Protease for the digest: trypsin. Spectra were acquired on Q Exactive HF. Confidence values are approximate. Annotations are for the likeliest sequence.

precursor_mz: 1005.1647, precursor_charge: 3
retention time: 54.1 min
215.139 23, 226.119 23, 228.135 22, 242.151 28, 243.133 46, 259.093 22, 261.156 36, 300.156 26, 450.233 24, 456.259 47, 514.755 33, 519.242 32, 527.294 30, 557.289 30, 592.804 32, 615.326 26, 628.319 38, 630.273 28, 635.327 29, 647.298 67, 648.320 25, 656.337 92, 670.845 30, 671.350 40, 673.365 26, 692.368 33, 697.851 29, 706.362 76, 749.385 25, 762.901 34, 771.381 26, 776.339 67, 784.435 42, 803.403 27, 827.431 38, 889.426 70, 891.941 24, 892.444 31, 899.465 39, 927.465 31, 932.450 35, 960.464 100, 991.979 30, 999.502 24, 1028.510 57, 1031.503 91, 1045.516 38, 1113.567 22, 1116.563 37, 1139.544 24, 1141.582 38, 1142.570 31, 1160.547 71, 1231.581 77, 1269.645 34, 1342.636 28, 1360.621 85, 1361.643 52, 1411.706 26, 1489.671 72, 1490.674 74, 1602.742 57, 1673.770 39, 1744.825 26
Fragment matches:
261.156	y2 +NK
519.242	y4 +EE
647.298	y5 +Q
776.339	y6 +E
889.426	y7 +L
960.464	y8 +A
1031.503	y9 +A
1160.547	y10 +E
1231.581	y11 +A
1360.621	y12 +E
1489.671	y13 +E
1602.742	y14 +L
1673.770	y15 +A
1744.825	y16 +A
456.259	b3 +(cam)-RLE
527.294	b4 +A
656.337	b5 +E
784.435	b6 +K
899.465	b7 +D
450.233	b7^2
1028.510	b8 +E
514.755	b8^2
1141.582	b9 +L
1269.645	b10 +Q
635.327	b10^2
670.845	b11^2 +A
1411.706	b12 +A
706.362	b12^2
762.901	b13^2 +L
827.431	b14^2 +E
891.941	b15^2 +E
927.465	b16^2 +A
991.979	b17^2 +E
630.273	y5-17
697.851	b12-17^2
215.139	internal-LE-28
242.151	internal-LQ
243.133	internal-LE
259.093	internal-EE
671.350	b11^2 iso1
892.444	b15^2 iso1
1490.674	y13 iso1
Matches:
* (cam)-RLEAEKDELQAALEEAEAALEQEENK - likely
* RLE(cam)AEKDELQAALEEAEAALEQEENK - unlikely
The doubt is over which residue is modified.
Measured neutral mass: 3012.472 Da